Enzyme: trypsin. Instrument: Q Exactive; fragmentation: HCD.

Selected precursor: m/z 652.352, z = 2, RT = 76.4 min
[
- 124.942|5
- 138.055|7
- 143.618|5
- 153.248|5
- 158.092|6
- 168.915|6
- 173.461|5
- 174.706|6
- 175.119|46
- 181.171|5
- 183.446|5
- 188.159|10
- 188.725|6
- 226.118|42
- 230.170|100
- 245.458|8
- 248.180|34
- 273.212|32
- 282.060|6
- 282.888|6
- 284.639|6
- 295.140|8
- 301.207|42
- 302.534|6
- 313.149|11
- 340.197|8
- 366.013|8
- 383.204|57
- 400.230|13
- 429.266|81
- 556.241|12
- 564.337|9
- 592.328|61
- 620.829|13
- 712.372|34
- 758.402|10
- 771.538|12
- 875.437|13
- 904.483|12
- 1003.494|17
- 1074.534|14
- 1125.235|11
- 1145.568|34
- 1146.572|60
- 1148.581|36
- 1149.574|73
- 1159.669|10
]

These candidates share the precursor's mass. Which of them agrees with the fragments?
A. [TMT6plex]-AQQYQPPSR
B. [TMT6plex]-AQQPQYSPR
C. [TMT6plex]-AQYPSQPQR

C ([TMT6plex]-AQYPSQPQR). b and y ions matched to peaks: 5 for A, 5 for B and 8 for C.

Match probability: 99%
Assigned peaks: {"y1": 175.119, "y3": 400.230, "y6": 712.372, "y7": 875.437, "y8": 1003.494, "b1": 301.207, "b2": 429.266, "b3": 592.328, "y1-NH3": 158.092, "y3-NH3": 383.204, "b5-H2O": 758.402, "a1": 273.212, "a3": 564.337, "internal QP": 226.118, "internal PSQ-H2O": 295.140, "internal PSQ": 313.149, "whole tag": 230.170}